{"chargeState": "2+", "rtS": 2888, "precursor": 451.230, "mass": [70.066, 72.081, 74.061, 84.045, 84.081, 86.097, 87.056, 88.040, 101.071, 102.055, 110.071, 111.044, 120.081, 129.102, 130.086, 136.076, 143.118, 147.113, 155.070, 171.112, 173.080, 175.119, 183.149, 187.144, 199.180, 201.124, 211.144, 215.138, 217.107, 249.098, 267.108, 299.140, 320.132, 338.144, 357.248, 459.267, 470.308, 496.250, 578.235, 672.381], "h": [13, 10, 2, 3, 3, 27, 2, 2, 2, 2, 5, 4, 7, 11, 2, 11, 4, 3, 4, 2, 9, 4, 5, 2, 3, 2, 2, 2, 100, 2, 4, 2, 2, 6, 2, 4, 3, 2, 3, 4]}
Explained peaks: immonium P 70.066; immonium L/I 86.097; immonium D 88.040; y1 175.119; a2 183.149; b2 211.144; y5 578.235
Best match: LPLADC[Carbamidomethyl]GR
How sure: 90%
PTMs: carbamidomethylation on C6 | Elemental formula: C37H64N12O12S | Backbone bonds with an ion: 3 of 7 | Order taken from the database: L1-P2, A4-G7

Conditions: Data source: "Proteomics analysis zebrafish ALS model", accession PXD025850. Sample source (organism): Danio rerio. Experimental condition: material: whole larvae; time: 6 days post fertilization. Proteolysis was carried out with trypsin. Spectra were acquired on Q Exactive.